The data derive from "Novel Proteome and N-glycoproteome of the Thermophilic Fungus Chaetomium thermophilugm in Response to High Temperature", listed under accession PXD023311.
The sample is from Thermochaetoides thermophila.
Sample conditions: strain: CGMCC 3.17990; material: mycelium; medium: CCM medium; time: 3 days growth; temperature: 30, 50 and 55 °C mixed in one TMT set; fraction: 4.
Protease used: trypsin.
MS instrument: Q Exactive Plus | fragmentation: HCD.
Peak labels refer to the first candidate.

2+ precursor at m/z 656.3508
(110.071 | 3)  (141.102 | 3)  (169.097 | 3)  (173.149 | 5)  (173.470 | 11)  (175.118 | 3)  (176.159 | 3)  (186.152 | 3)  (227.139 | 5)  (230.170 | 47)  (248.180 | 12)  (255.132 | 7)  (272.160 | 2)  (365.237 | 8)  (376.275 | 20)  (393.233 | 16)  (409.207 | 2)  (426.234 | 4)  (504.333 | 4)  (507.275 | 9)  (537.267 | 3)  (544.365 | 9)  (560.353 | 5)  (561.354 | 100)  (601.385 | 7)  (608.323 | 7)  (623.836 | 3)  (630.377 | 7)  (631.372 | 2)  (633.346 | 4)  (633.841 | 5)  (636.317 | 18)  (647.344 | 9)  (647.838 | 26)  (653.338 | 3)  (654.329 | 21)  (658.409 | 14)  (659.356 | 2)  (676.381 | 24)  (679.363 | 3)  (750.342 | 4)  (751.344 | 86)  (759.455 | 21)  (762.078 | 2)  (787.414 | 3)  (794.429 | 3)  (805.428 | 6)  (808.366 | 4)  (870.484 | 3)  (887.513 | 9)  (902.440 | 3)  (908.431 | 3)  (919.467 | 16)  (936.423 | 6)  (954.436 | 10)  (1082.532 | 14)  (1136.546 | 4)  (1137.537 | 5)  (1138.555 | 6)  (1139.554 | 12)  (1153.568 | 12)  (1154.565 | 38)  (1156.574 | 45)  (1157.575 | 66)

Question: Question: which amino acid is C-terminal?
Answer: That is lysine (K).

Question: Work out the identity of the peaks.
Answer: {"376.275": "y1 +K(+229.16)", "504.333": "y2 +Q", "561.354": "y3 +G", "676.381": "y4 +N(+0.98)", "805.428": "y5 +E", "919.467": "y6 +N", "393.233": "b1 +(+229.16)-Y", "507.275": "b2 +N", "636.317": "b3 +E", "751.344": "b4 +N(+0.98)", "808.366": "b5 +G", "936.423": "b6 +Q", "659.356": "y4-NH3", "787.414": "y5-H2O", "902.440": "y6-NH3", "365.237": "a1", "608.323": "a3", "908.431": "a6", "647.344": "p-H2O 2+", "647.838": "p-NH3 2+", "230.170": "whole tag"}

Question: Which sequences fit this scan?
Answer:
#1 (+229.16)-YNEN(+0.98)GQK(+229.16) | 99%

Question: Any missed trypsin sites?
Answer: Count: 0.

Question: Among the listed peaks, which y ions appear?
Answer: y1, y2, y3, y4, y5 and y6.

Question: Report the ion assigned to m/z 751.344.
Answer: The ion at m/z 751.344 is b4, corresponding to the first 4 residues (YNEN), charge 1+.